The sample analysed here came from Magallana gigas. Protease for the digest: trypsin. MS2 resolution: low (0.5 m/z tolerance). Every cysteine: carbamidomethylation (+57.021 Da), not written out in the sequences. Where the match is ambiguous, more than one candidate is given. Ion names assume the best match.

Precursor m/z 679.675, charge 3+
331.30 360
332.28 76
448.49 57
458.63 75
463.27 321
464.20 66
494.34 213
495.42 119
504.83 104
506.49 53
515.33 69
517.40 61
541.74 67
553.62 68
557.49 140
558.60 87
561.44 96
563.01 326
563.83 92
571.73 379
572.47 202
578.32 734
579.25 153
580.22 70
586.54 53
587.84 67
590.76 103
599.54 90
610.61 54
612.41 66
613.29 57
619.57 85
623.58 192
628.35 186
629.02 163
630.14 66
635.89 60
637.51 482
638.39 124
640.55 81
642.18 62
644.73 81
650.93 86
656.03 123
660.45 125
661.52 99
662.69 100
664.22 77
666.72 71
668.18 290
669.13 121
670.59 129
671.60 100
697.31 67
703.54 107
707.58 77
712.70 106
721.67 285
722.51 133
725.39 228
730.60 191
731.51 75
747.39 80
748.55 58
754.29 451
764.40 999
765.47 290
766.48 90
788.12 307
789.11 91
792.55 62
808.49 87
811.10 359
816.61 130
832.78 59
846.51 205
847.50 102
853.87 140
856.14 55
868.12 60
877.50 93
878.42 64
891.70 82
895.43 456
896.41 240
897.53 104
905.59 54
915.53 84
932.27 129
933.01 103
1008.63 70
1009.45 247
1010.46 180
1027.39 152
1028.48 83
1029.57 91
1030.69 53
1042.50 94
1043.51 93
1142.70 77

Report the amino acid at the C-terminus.
The residue is arginine (R).

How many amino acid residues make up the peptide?
The peptide has 18 residues.

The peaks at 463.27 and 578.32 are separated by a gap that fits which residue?
That is a gap of 115.05, so it matches aspartate (D) (residue mass 115.03).

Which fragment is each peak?
463.27  y3 +CQR
578.32  y4 +D
764.40  y6 +SV
895.43  y7 +M
1008.63  y8 +L
668.18  y11++ +IVN
517.40  b5
703.54  b7 +GE
816.61  b8 +I
915.53  b9 +V
1029.57  b10 +N
515.33  b10++
1142.70  b11 +L
571.73  b11++
637.51  b12++ +M
730.60  b14++ +SV
788.12  b15++ +D
868.12  b16++ +C
932.27  b17++ +Q
747.39  y6-NH3
563.01  b11-H2O++
464.20  y3 M+1
579.25  y4 M+1
765.47  y6 M+1
896.41  y7 M+1
1030.69  b10 M+1

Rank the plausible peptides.
KTSTVGEIVNLMSVDCQR (99%)